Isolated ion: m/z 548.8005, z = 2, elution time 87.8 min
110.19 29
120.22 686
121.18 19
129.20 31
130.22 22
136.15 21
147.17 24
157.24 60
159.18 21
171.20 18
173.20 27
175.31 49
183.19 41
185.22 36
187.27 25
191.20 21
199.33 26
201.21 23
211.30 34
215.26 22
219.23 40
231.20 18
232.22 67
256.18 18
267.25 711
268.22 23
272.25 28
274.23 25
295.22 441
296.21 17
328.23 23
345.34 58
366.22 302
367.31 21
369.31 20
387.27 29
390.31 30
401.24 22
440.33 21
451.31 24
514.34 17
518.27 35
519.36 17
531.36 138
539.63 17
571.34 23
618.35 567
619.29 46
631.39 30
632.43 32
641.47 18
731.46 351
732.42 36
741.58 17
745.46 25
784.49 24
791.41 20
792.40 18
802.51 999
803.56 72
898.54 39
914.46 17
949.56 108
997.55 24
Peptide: FFAISWLGR (prob. 0.99)
Mods: none
Calculated monoisotopic mass: 1095.5866 Da
Precursor error: -0.1 ppm
Bonds covered: 8 of 8
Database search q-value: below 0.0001
Residues whose order the peaks leave open: none
Peak labels: 157.24 y1-H2O; 159.18 imm. W; 175.31 y1; 215.26 y2-NH3; 232.22 y2; 267.25 a2; 295.22 b2; 328.23 y3-NH3; 345.34 y3; 366.22 b3; 367.31 b3 isotope; 451.31 a4; 531.36 y4; 618.35 y5; 619.29 y5 isotope; 731.46 y6; 732.42 y6 isotope; 784.49 y7-H2O; 802.51 y7; 803.56 y7 isotope; 949.56 y8

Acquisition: Sample: Salmonella phage SPN3US. Cleavage enzyme: trypsin. Mass spectrometer: Orbitrap Fusion Lumos. Fragment m/z values are accurate only to about 0.5.